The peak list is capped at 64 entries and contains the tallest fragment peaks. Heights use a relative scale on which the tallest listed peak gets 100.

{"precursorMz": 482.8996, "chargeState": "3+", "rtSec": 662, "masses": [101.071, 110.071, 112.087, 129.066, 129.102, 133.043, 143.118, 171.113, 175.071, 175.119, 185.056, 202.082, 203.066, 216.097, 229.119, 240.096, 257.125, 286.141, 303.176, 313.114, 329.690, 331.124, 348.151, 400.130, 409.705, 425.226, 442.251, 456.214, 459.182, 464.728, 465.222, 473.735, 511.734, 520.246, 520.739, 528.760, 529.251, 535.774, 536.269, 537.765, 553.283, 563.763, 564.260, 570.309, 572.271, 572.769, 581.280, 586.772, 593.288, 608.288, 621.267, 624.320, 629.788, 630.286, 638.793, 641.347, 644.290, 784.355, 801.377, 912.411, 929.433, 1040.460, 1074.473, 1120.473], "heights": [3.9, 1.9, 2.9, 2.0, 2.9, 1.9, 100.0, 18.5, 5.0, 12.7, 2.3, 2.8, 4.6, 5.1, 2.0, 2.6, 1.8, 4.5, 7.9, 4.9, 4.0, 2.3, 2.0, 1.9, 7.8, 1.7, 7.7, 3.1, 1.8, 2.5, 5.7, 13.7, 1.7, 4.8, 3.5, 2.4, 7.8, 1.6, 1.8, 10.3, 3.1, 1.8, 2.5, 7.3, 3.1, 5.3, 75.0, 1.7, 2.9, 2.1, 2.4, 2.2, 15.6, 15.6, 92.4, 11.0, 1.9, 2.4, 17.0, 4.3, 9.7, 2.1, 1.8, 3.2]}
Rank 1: GLDSQQC(cam)AQRQR
Confidence: secure, 99%
Monoisotopic mass: 1445.6794 Da; Intensity explained: 86%; Bond coverage: 8 of 11; Observed mass: 1445.677 Da
Annotation:
101.071	imm(Q)
112.087	imm(R-NH3)
133.043	imm(C(cam))
143.118	a2
171.113	b2
175.071	internal DS-CO
175.119	y1
185.056	internal DS-H2O
203.066	internal DS
216.097	internal SQ
229.119	internal LD
257.125	internal QQ
286.141	b3
303.176	y2
313.114	internal DSQ-H2O
329.690	y5^2
331.124	internal DSQ
409.705	y6^2
442.251	y3-NH3
459.182	internal DSQQ
465.222	y7-NH3^2
473.735	y7^2
529.251	y8-NH3^2
537.765	y8^2
570.309	y4-NH3
572.271	y9-H2O^2
581.280	y9^2
629.788	y10-H2O^2
630.286	y10-NH3^2
638.793	y10^2
641.347	y5-NH3
801.377	y6-NH3
929.433	y7-NH3

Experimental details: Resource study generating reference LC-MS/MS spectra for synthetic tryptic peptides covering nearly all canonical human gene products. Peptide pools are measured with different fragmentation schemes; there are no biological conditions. The sample: run type: standard. Fragmentation | HCD. Origin: chemical peptide synthesis.